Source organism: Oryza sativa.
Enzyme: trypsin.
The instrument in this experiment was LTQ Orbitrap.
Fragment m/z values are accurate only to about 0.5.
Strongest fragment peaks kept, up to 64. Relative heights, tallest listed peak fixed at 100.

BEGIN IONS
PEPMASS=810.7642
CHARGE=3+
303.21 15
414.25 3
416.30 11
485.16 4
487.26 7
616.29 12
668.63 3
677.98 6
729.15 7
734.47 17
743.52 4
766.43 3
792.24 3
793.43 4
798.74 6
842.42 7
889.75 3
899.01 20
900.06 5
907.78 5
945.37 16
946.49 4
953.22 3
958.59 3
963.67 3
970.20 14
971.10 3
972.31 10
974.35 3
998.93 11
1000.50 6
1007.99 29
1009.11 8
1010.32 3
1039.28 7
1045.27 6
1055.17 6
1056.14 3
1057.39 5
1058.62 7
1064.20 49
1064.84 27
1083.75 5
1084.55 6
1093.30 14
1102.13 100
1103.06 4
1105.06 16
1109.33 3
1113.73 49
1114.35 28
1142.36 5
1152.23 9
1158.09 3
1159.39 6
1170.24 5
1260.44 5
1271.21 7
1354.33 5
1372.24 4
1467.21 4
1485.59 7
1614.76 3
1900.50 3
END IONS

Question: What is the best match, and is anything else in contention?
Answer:
- NIWADDLAASLTTLESLEAIVGK (prob. 0.99)

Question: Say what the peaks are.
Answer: 303.21 is y3 +VGK | 416.30 is y4 +I | 487.26 is y5 +A | 616.29 is y6 +E | 729.15 is y7 +L | 945.37 is y9 +ES | 1058.62 is y10 +L | 1159.39 is y11 +T | 1260.44 is y12 +T | 766.43 is y15++ +ASL | 1102.13 is y21++ | 414.25 is b3 +NIW | 485.16 is b4 +A | 970.20 is b9 | 1057.39 is b10 +S | 1170.24 is b11 +L | 1485.59 is b14 +TTL | 743.52 is b14++ | 1614.76 is b15 +E | 907.78 is b17++ +SL | 972.31 is b18++ +E | 1007.99 is b19++ +A | 1064.20 is b20++ +I | 1113.73 is b21++ +V | 953.22 is b9-NH3 | 1039.28 is b10-H2O | 734.47 is b14-H2O++ | 798.74 is b15-H2O++ | 842.42 is b16-H2O++ | 998.93 is b19-H2O++ | 1105.06 is b21-H2O++ | 899.01 is b17-H2O++ or b8 | 1093.30 is y21-H2O++ or y21-NH3++ | 946.49 is y9 M+1 | 971.10 is b9 M+1